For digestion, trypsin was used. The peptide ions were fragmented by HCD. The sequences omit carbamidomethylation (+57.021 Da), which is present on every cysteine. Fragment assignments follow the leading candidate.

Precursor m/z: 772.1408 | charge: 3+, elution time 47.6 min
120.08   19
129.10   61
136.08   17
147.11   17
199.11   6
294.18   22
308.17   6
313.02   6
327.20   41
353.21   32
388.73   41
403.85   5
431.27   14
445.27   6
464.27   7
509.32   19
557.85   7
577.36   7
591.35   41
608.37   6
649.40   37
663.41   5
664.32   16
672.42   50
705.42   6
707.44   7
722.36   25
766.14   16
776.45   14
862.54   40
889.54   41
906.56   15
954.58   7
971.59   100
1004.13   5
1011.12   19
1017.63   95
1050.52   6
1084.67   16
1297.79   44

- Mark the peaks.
  120.08 immonium F, 129.10 y1-H2O, 147.11 y1, 199.11 internal-PT, 294.18 y2, 308.17 internal-GLH, 327.20 internal-KPT, 353.21 b6++, 388.73 b7++, 445.27 b8++, 464.27 b4, 509.32 b9++, 557.85 b10++, 577.36 b5, 591.35 y5, 608.37 b11++, 649.40 y12++, 663.41 b12-H2O++, 672.42 b12++, 766.14 p-H2O+++, 776.45 b7, 862.54 b16++, 889.54 b8, 954.58 b18++, 971.59 y9, 1011.12 b19++, 1017.63 b9, 1297.79 y12

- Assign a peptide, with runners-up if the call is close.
  RGLHLQALKPTKPGLLPSLFK (99%)

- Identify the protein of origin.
  Protein Z-dependent protease inhibitor (SERPINA10, Q9UK55), residues 126 to 146.

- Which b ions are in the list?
  b4, b5, b6, b7, b8, b9, b10, b11, b12, b16, b18 and b19.

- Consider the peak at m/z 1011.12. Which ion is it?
  Peak m/z 1011.12 -> b19++: the first 19 residues (RGLHLQALKPTKPGLLPSL), charge 2+.